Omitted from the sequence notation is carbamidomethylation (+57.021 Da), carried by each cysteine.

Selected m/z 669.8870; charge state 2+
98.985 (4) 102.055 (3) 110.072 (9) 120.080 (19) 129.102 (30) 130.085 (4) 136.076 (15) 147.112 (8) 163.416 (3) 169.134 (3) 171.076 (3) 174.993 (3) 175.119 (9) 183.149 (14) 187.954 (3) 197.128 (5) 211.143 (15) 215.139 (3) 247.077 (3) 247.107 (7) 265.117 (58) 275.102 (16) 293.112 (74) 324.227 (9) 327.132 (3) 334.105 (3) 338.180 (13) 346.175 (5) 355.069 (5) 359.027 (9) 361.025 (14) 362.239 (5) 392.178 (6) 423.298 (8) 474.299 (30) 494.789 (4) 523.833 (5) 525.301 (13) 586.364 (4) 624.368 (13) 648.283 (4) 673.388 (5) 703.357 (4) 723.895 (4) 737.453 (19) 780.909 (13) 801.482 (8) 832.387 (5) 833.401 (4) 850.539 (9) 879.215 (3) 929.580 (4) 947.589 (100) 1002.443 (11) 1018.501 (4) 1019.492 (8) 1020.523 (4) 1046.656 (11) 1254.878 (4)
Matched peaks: 147.11 -> y1, 362.24 -> y3, 525.30 -> y4, 624.37 -> y5, 737.45 -> y6, 850.54 -> y7, 947.59 -> y8, 474.30 -> y8^2, 1046.66 -> y9, 523.83 -> y9^2, 293.11 -> b2, 392.18 -> b3, 129.10 -> y1-H2O, 130.09 -> y1-NH3, 929.58 -> y8-H2O, 275.10 -> b2-H2O, 102.06 -> a1, 265.12 -> a2, 169.13 -> VP-CO internal, 183.15 -> PL-CO internal, 197.13 -> VP internal, 211.14 -> PL internal, 324.23 -> PLL internal, 423.30 -> VPLL internal, 673.39 -> PLLVYS internal, 136.08 -> Y immonium
Rank 1: EYVPLLVYSKK (confident, 99%)
Molecular formula: C65H103N13O17 | Calculated monoisotopic mass: 1337.7595 Da | Precursor mass error: -0.0 ppm | Share of listed intensity explained: 70% | Bonds covered: 8 of 10 | Organism: Bacillus atrophaeus | Observed mass: 1337.759 Da | Order not fixed by the main ion series: E1-Y2, S9-K10

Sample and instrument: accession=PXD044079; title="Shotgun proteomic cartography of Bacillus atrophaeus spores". Material from Bacillus atrophaeus ATCC 9372 was analysed. Recorded for this sample: strain: ATCC 9372; material: spores; extract: SDS-PAGE single band, trypsin digest. Peptides were generated by digestion with trypsin. Analysis was carried out on Q Exactive HF.